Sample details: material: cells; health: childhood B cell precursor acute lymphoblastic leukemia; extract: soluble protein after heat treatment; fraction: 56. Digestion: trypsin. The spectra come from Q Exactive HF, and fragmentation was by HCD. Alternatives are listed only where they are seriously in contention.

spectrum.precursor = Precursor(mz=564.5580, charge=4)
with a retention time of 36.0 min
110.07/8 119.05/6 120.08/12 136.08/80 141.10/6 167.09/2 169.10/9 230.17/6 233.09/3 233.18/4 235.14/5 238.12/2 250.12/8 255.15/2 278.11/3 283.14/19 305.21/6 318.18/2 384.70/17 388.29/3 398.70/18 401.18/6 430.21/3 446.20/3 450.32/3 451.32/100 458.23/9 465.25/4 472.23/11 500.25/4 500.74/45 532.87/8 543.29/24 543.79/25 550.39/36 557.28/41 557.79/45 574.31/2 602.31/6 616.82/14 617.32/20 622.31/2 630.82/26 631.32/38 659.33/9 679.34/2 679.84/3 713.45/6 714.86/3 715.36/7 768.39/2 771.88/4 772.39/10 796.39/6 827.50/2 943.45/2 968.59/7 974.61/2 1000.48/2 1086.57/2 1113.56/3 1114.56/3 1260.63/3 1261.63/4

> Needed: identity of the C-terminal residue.
Lysine, K.

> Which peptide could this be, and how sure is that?
[TMTpro]-C[Carbamidomethyl]HGHFGLFPANYVK[TMTpro], 0.99

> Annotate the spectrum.
451.32 [y1] | 136.08 [Imm-Y] | 557.79 [b7^2 M+1] | 500.74 [b6^2] | 557.28 [b7^2] | 631.32 [b8^2 M+1] | 550.39 [y2] | 630.82 [b8^2] | 283.14 [PAN internal] | 398.70 [b4^2] | 120.08 [Imm-F] | 472.23 [b5^2] | 169.10 [PA internal] | 659.33 [b3] | 110.07 [Imm-H] | 250.12 [NY-CO internal] | 796.39 [b4] | 602.31 [b2] | 305.21 [intact tag] | 141.10 [PA-CO internal] | 713.45 [y3] | 771.88 [b11^2] | 465.25 [b1] | 1261.63 [b8 M+1] | 1114.56 [b7 M+1] | 679.84 [b9^2 M+1] | 1113.56 [b7] | 714.86 [b10^2] | 430.21 [FPAN internal] | 1260.63 [b8] | 278.11 [NY internal] | 446.20 [PANY internal] | 768.39 [a4] | 1000.48 [b6] | 574.31 [a2] | 827.50 [y4] | 679.34 [b9^2] | 318.18 [FGL internal] | 943.45 [b5]